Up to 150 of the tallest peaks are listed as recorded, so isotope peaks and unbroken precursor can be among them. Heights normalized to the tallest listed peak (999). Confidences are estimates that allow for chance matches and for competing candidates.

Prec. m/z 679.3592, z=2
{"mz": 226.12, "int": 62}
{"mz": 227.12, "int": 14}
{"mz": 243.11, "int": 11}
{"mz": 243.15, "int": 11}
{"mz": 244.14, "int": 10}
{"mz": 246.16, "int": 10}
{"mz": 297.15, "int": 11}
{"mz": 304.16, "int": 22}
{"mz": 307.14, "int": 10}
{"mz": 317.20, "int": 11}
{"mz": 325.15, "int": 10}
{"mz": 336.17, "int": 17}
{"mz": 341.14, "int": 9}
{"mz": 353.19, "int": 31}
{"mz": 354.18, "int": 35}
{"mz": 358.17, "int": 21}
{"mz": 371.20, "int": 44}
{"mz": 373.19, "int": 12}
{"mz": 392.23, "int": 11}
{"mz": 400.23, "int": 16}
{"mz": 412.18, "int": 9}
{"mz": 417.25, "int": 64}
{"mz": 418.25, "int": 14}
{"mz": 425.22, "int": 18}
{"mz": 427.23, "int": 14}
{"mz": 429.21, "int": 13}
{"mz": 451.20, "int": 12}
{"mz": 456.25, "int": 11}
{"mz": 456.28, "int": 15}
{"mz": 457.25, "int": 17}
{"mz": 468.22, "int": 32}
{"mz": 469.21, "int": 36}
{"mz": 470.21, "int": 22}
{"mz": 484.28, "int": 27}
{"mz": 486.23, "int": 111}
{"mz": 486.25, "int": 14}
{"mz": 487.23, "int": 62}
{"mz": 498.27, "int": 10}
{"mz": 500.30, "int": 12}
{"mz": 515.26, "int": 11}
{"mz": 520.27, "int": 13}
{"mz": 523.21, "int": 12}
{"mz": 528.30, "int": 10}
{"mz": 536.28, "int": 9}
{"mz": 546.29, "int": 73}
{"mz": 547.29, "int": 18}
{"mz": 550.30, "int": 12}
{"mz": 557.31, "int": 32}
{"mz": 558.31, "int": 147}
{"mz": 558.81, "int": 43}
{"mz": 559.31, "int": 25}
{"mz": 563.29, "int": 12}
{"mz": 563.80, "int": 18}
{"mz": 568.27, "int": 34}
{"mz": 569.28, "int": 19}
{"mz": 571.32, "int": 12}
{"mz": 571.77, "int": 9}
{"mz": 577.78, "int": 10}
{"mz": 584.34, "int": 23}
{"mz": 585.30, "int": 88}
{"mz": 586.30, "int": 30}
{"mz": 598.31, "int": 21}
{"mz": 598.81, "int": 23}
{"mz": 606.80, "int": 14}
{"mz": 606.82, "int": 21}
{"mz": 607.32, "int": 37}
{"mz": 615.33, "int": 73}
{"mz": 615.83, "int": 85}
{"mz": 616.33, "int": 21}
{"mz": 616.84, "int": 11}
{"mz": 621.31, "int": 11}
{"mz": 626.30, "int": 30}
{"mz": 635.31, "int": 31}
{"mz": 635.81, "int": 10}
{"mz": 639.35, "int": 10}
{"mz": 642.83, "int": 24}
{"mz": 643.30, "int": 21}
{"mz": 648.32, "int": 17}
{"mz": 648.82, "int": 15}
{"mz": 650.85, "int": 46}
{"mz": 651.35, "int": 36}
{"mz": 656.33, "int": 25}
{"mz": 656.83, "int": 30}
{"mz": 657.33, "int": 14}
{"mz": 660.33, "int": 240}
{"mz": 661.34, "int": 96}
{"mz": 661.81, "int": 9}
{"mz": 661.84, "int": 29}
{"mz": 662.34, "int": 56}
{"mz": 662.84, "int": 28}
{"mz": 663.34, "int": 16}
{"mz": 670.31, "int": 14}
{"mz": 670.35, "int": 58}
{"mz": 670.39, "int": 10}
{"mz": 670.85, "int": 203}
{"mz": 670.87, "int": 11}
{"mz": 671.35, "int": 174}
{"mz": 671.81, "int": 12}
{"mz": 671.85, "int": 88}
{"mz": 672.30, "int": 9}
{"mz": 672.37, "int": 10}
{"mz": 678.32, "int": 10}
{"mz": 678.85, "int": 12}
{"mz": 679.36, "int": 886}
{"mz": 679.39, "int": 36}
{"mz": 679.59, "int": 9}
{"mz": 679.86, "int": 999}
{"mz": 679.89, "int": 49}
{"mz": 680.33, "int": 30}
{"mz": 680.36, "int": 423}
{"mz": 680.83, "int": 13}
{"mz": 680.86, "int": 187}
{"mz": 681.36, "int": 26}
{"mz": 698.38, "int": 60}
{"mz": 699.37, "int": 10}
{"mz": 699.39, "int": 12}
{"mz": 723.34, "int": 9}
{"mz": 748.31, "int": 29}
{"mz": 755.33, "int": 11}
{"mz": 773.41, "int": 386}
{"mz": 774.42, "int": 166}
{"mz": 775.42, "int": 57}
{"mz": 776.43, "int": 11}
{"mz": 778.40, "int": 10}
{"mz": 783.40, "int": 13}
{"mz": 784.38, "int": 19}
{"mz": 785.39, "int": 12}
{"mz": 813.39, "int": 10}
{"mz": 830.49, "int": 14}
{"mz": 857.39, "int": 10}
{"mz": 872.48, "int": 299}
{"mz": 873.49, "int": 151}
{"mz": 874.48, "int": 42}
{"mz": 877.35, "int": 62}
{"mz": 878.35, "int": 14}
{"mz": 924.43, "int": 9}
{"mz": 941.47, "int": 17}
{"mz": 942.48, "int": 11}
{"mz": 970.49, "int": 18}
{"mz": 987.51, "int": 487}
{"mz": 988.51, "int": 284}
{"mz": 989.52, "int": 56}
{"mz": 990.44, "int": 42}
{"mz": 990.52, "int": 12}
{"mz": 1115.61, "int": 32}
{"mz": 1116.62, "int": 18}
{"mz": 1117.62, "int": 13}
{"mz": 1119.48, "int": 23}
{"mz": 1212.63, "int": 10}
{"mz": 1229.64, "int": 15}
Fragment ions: 304.16 -> y2; 417.25 -> y3; 546.29 -> y4; 660.33 -> y5; 773.41 -> y6; 872.48 -> y7; 987.51 -> y8; 1115.61 -> y9; 558.31 -> y9²⁺; 1229.64 -> y10; 615.33 -> y10²⁺; 650.85 -> y11²⁺; 243.11 -> b3; 371.20 -> b4; 486.23 -> b5; 585.30 -> b6; 698.38 -> b7; 941.47 -> b9; 643.30 -> y5-NH3; 970.49 -> y8-NH3; 1212.63 -> y10-NH3; 606.82 -> y10-NH3²⁺; 353.19 -> b4-H2O; 354.18 -> b4-NH3; 468.22 -> b5-H2O; 469.21 -> b5-NH3; 568.27 -> b6-NH3; 924.43 -> b9-NH3; 557.31 -> a6; 670.39 -> a7; 670.35 -> precursor-H2O²⁺; 670.85 -> precursor-NH3²⁺; 679.36 -> precursor²⁺; 243.15 -> NK internal; 358.17 -> NKD internal; 429.21 -> ANKD internal; 456.25 -> VLNE internal; 418.25 -> y3+i; 470.21 -> b5-NH3+i; 487.23 -> b5+i; 547.29 -> y4+i; 558.81 -> y9²⁺+i; 559.31 -> y9²⁺+2i; 569.28 -> b6-NH3+i; 586.30 -> b6+i; 615.83 -> y10²⁺+i; 616.33 -> y10²⁺+2i; 616.84 -> y10²⁺+3i; 651.35 -> y11²⁺+i; 661.34 -> y5+i; 662.34 -> y5+2i; 663.34 -> y5+3i; 671.35 -> precursor-NH3²⁺+i; 671.85 -> precursor-NH3²⁺+2i; 679.86 -> precursor²⁺+i; 680.36 -> precursor²⁺+2i; 680.86 -> precursor²⁺+3i; 699.39 -> b7+i; 774.42 -> y6+i; 775.42 -> y6+2i; 776.43 -> y6+3i; 873.49 -> y7+i; 942.48 -> b9+i; 988.51 -> y8+i; 989.52 -> y8+2i; 990.52 -> y8+3i; 1116.62 -> y9+i; 1117.62 -> y9+2i
Best candidate: GANKDVLNEIER - 0.99
Modified residues: none; Chemical formula: C56H96N18O21; Calculated monoisotopic mass: 1356.6997 Da; Mass error: +3.0 ppm; Explained intensity: 83%; Bond coverage: 10 of 11; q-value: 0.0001; Measured neutral mass: 1356.704 Da

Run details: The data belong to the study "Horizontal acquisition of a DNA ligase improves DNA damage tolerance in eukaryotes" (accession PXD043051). Sample: Adineta vaga. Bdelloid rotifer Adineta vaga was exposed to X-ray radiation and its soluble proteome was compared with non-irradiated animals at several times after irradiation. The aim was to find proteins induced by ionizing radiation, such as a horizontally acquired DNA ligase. Experimental condition: material: whole animal soluble protein extract. enzyme=trypsin. MS instrument: timsTOF Pro.